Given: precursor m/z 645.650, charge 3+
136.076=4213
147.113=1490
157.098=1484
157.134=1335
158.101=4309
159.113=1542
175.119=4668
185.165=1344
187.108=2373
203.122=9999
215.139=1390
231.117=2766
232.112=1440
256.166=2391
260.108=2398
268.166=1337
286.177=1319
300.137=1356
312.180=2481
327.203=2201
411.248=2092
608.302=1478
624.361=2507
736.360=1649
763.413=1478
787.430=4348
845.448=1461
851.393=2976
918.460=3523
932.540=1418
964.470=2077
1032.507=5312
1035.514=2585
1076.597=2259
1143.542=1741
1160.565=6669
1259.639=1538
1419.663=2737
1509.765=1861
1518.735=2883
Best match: MVSVVC[Carbamidomethyl]VQNMYNVVHR
Confidence: high
Mods: carbamidomethylation on C6 | Calculated mass: 1933.9325 Da | Share of listed intensity explained: 66% | Bonds covered: 12 of 15 | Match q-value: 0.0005 | Protein: Aldo/keto reductase family oxidoreductase (HWQ14_17525, A0A7H8UHH3) | Organism: Enterobacter cloacae | Observed mass: 1933.928 Da | Order taken from the database: M1-V2, S3-V4, N12-V13
Matched peaks: 136.08 = immonium Y | 159.11 = int VS-CO | 175.12 = y1 | 187.11 = int VS | 203.12 = a2 | 231.12 = b2 | 232.11 = int VC[Carbamidomethyl]-CO | 260.11 = int VC[Carbamidomethyl] | 268.17 = int VSV-H2O | 286.18 = int VSV | 300.14 = b3-H2O | 312.18 = y2 | 411.25 = y3 | 624.36 = y5 | 787.43 = y6 | 918.46 = y7 | 1032.51 = y8 | 1143.54 = y9-NH3 | 1160.57 = y9 | 1259.64 = y10 | 1419.66 = y11 | 1518.74 = y12

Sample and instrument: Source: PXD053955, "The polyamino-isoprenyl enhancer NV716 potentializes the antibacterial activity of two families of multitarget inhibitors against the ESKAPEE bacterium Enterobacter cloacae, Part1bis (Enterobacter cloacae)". This one is from Enterobacter cloacae. The sample: strain: ATCC 23355; material: cell lysate; extract: streptavidin enrichment of click-labelled proteins. Protease used: trypsin. The mass spectrometer used for acquisition was Q Exactive Plus. The peak lists were processed by MaxQuant, which moves fragments of known charge to their 1+ m/z.